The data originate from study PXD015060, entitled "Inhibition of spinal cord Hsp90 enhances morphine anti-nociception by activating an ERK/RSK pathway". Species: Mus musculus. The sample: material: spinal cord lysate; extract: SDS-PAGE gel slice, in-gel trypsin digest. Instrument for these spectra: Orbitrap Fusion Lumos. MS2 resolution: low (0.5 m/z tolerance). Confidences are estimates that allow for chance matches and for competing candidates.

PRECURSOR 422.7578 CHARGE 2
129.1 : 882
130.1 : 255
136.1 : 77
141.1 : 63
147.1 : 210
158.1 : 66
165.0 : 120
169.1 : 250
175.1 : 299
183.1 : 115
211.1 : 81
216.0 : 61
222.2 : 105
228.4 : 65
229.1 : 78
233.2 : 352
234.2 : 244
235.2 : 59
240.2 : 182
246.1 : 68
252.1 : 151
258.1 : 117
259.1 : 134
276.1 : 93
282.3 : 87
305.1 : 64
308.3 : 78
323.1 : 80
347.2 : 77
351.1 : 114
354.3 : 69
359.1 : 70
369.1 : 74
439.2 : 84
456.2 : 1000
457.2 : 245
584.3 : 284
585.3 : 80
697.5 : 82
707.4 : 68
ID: M(+15.99)LKPLAR
Reliability: 0.99
Not ruled out: none
Mods: oxidation on M1
Molecular formula: C37H69N11O9S
Calculated mass: 843.5000 Da
Protein: Acetyl-CoA acetyltransferase, cytosolic (Acat2, Q8CAY6)
Organism: Mus musculus
Measured neutral mass: 843.501 Da
Stretches of unproven order: none
Fragment matches:
y1-NH3: 158.1
y1: 175.1
a2: 233.2
y2: 246.1
y3: 359.1
y4-NH3: 439.2
y4: 456.2
y4 isotope: 457.2
y5: 584.3
y5 isotope: 585.3
y6: 697.5